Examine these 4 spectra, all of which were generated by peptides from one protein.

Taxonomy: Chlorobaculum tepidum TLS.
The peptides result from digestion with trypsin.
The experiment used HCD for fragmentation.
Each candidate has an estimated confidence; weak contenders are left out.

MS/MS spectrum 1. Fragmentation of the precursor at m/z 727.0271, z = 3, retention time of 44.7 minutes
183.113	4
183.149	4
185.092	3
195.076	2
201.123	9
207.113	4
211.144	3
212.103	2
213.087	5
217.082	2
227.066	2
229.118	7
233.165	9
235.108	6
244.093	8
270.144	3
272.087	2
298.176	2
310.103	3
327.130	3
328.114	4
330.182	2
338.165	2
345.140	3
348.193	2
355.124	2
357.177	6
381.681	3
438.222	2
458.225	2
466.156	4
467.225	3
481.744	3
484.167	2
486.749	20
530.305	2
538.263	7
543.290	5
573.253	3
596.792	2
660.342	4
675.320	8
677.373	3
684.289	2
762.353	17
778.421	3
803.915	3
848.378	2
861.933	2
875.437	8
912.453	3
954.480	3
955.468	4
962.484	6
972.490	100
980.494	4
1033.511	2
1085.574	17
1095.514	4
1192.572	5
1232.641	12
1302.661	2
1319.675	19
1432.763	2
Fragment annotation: 467.225 -> y3 +YER, 538.263 -> y4 +A, 675.320 -> y5 +H, 338.165 -> y5++, 762.353 -> y6 +S, 381.681 -> y6++, 875.437 -> y7 +L, 438.222 -> y7++, 972.490 -> y8 +P, 486.749 -> y8++, 1085.574 -> y9 +L, 543.290 -> y9++, 1232.641 -> y10 +F, 1319.675 -> y11 +S, 660.342 -> y11++, 1432.763 -> y12 +L, 803.915 -> y14++ +SS, 229.118 -> b2 +ID, 357.177 -> b3 +Q, 458.225 -> b4 +T, 573.253 -> b5 +D, 954.480 -> y8-H2O, 955.468 -> y8-NH3, 201.123 -> a2, 183.149 -> int. LP-CO, 207.113 -> int. SF-CO, 211.144 -> int. LP, 217.082 -> int. TD, 235.108 -> int. SF, 244.093 -> int. DQ, 298.176 -> int. PLS, 327.130 -> int. DQT-H2O, 330.182 -> int. LSF-H2O, 345.140 -> int. DQT, 348.193 -> int. LSF
Hits:
- IDQTDSSLSFLPLSHAYER (0.99)

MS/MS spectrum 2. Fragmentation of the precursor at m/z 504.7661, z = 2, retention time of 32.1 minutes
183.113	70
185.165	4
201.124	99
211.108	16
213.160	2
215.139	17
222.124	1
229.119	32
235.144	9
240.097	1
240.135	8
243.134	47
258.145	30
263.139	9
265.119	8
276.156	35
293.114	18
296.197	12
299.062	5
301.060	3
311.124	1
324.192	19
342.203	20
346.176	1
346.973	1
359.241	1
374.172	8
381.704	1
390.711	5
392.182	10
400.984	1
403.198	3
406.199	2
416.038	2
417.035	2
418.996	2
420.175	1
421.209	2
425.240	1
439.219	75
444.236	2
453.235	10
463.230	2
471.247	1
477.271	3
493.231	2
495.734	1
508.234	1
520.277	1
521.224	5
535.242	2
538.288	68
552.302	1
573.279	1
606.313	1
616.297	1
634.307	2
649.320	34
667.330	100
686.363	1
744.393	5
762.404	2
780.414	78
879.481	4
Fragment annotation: 276.156 -> y2 +EK, 439.219 -> y3 +Y, 538.288 -> y4 +V, 667.330 -> y5 +E, 780.414 -> y6 +I, 390.711 -> y6++, 879.481 -> y7 +V, 229.119 -> b2 +EV, 342.203 -> b3 +I, 471.247 -> b4 +E, 258.145 -> y2-H2O, 421.209 -> y3-H2O, 520.277 -> y4-H2O, 649.320 -> y5-H2O, 762.404 -> y6-H2O, 381.704 -> y6-H2O++, 211.108 -> b2-H2O, 324.192 -> b3-H2O, 453.235 -> b4-H2O, 552.302 -> b5-H2O, 201.124 -> a2, 185.165 -> int. VI-CO, 213.160 -> int. VI, 215.139 -> int. IE-CO, 235.144 -> int. VY-CO, 243.134 -> int. IE, 263.139 -> int. VY, 265.119 -> int. YE-CO, 293.114 -> int. YE, 374.172 -> int. EVY-H2O, 392.182 -> int. EVY, 521.224 -> int. EVYE
Hits:
- EVIEVYEK (0.99)

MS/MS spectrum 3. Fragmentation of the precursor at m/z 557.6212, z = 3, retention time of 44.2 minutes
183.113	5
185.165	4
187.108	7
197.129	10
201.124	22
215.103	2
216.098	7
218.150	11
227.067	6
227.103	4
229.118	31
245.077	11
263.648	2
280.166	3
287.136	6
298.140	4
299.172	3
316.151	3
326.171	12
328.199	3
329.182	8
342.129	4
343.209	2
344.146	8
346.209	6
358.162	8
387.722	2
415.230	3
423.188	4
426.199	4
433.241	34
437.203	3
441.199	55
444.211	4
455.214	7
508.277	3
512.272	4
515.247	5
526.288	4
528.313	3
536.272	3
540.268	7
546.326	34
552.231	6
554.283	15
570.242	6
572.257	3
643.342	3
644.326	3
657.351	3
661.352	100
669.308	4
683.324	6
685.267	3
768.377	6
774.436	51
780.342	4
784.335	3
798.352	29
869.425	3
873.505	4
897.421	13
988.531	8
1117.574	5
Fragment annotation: 218.150 -> y2 +AK, 346.209 -> y3 +Q, 433.241 -> y4 +S, 546.326 -> y5 +L, 661.352 -> y6 +D, 774.436 -> y7 +I, 387.722 -> y7++, 873.505 -> y8 +V, 988.531 -> y9 +D, 1117.574 -> y10 +E, 657.351 -> y12++ +PV, 229.118 -> b2 +LD, 358.162 -> b3 +E, 455.214 -> b4 +P, 554.283 -> b5 +V, 683.324 -> b6 +E, 798.352 -> b7 +D, 897.421 -> b8 +V, 328.199 -> y3-H2O, 329.182 -> y3-NH3, 415.230 -> y4-H2O, 528.313 -> y5-H2O, 643.342 -> y6-H2O, 644.326 -> y6-NH3, 437.203 -> b4-H2O, 536.272 -> b5-H2O, 780.342 -> b7-H2O, 201.124 -> a2, 526.288 -> a5, 869.425 -> a8, 187.108 -> int. DV-CO, 197.129 -> int. PV, 215.103 -> int. DV, 216.098 -> int. SQ, 227.067 -> int. DE-H2O, 227.103 -> int. EP, 245.077 -> int. DE, 287.136 -> int. SQA, 298.140 -> int. DLS-H2O, 316.151 -> int. DLS, 326.171 -> int. EPV, 342.129 -> int. DEP, 344.146 -> int. VED, 441.199 -> int. DEPV, 444.211 -> int. DLSQ, 540.268 -> int. PVEDV
Hits:
- LDEPVEDVIDLSQAK (0.99)

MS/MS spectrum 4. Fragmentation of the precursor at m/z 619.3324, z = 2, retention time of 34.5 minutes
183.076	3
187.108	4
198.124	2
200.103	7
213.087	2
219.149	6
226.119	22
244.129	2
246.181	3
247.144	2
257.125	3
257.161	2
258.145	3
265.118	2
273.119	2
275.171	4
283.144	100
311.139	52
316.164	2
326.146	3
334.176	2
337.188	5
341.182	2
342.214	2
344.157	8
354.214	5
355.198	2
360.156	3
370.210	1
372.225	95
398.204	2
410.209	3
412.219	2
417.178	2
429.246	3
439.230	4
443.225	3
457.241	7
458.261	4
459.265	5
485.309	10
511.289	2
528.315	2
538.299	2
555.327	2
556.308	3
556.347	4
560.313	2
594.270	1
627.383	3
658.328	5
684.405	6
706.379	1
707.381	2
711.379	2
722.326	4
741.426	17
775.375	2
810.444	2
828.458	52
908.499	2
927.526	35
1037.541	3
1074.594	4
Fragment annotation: 275.171 -> y2 +QK, 372.225 -> y3 +P, 485.309 -> y4 +L, 556.347 -> y5 +A, 627.383 -> y6 +A, 684.405 -> y7 +G, 741.426 -> y8 +G, 828.458 -> y9 +S, 927.526 -> y10 +V, 1074.594 -> y11 +F, 311.139 -> b2 +YF, 410.209 -> b3 +V, 257.161 -> y2-H2O, 258.145 -> y2-NH3, 354.214 -> y3-H2O, 355.198 -> y3-NH3, 810.444 -> y9-H2O, 283.144 -> a2, 187.108 -> int. VS, 198.124 -> int. PQ-CO, 200.103 -> int. GAA, 219.149 -> int. FV-CO, 226.119 -> int. PQ, 244.129 -> int. VSG, 247.144 -> int. FV, 257.125 -> int. GGAA, 273.119 -> int. SGGA, 316.164 -> int. FVS-H2O, 334.176 -> int. FVS
Hits:
- YFVSGGAALPQK (0.99)

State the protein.
Long-chain-fatty-acid--CoA ligase, putative (CT1156, Q8KD98).

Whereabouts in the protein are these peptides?
LDEPVEDVIDLSQAK (187-201), IDQTDSSLSFLPLSHAYER (261-279), YFVSGGAALPQK (391-402), EVIEVYEK (577-584).

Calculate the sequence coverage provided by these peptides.
They account for 54 of the protein's 649 residues (8%).